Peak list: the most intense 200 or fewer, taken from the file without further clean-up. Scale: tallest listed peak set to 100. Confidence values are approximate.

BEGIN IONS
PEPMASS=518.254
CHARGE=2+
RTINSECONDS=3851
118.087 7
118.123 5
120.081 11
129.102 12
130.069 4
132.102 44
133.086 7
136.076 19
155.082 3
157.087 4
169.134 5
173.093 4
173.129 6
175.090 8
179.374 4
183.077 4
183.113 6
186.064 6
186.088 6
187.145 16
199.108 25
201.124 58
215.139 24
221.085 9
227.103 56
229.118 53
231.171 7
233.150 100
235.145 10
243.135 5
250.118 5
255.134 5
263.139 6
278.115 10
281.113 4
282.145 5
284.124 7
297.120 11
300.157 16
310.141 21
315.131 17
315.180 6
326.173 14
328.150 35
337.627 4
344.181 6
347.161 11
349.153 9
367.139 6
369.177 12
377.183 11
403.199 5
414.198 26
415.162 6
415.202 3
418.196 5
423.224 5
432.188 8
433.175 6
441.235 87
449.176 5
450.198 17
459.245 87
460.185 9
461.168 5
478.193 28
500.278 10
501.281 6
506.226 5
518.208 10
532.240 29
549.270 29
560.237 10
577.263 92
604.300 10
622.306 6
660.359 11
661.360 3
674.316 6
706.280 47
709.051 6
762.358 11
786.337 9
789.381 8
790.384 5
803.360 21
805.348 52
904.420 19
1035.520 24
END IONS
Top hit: VEANYPETL - 99%
Bond coverage: 7 of 8 | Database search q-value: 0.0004 | Taxon: Homo sapiens | Measured neutral mass: 1034.493 Da | Stretches of unproven order: V1-E2
Ion assignments: 132.10 y1, 233.15 y2, 459.25 y4, 622.31 y5, 229.12 b2, 300.16 b3, 414.20 b4, 577.26 b5, 674.32 b6, 803.36 b7, 215.14 y2-H2O, 344.18 y3-H2O, 441.24 y4-H2O, 604.30 y5-H2O, 789.38 y7-H2O, 282.15 b3-H2O, 560.24 b5-NH3, 786.34 b7-NH3, 201.12 a2, 549.27 a5, 186.09 int AN, 199.11 int PE-CO, 227.10 int PE, 250.12 int NY-CO, 278.12 int NY, 297.12 int EAN-H2O, 310.14 int PET-H2O, 315.13 int EAN, 328.15 int PET, 349.15 int ANY, 478.19 int EANY, 136.08 imm(Y), 415.20 b4 isotope, 790.38 y7-H2O isotope

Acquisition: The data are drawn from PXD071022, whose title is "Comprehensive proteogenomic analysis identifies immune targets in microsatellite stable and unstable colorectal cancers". Sample: Homo sapiens. Sample conditions: material: primary tumor tissue (colon); clinical group: colorectal adenocarcinoma; extract: HLA class I peptides (W6/32 immunoprecipitation). No protease was added before measurement. Tandem mass spectra were obtained on Orbitrap Ascend.